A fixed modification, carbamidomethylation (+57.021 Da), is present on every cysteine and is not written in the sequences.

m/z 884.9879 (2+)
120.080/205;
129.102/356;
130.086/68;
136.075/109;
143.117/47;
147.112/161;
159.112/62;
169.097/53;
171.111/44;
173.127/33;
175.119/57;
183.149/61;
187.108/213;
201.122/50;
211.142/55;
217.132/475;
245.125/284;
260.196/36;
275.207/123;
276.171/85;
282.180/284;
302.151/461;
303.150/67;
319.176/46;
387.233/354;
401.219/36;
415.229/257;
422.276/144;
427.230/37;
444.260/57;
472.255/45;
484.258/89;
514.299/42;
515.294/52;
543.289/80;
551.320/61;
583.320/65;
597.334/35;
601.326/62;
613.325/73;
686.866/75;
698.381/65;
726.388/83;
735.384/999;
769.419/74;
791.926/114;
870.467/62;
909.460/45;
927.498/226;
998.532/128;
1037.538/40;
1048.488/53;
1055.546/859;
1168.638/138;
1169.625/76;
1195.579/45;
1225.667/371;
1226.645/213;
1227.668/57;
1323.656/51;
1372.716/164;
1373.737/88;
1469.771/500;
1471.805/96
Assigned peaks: y1 (147.112), y2 (275.207), y3 (422.276), y4 (551.320), y5 (698.381), y6 (769.419), y7 (870.467), y8 (927.498), y9 (998.532), y10 (1055.546), y11 (1168.638), y12 (1225.667), y12++ (613.325), y13 (1372.716), y13++ (686.866), y14 (1469.771), y14++ (735.384), y15++ (791.926), b2 (187.108), b6 (601.326), y1-H2O (129.102), y1-NH3 (130.086), y8-H2O (909.460), y10-H2O (1037.538), y14-H2O++ (726.388), b2-H2O (169.097), b3-H2O (282.180), b6-H2O (583.320), a2 (159.112), internal GI-CO (143.117), internal GI (171.111), internal SI-CO (173.127), internal IP-CO (183.149), internal SI (201.122), internal IP (211.142), internal PF-CO (217.132), internal PF (245.125), internal FK (276.171), internal PFG (302.151), internal IPFG (415.229), internal PFGIG (472.255), internal PFGIGA (543.289), imm. F (120.080)
Top hit: VSIPFGIGAGTAFEFKK
Certainty: near certain
Also possible: none in contention
PTMs: none | Formula: C85H129N19O22 | Monoisotopic mass: 1767.9560 Da | Error: +3.0 ppm | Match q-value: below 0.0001 | Observed mass: 1767.961 Da | Residues whose order the peaks leave open: V1-S2

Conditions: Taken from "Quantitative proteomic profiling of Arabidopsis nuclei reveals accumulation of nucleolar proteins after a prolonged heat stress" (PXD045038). Biological source: Arabidopsis thaliana. Sample details: strain: Col-0; material: seedling nuclei; time: 15-day-old seedlings; medium: MS medium with 1% sucrose; extract: nuclear protein extract. Enzymatic digestion was performed using trypsin. The instrument used was Q Exactive Plus.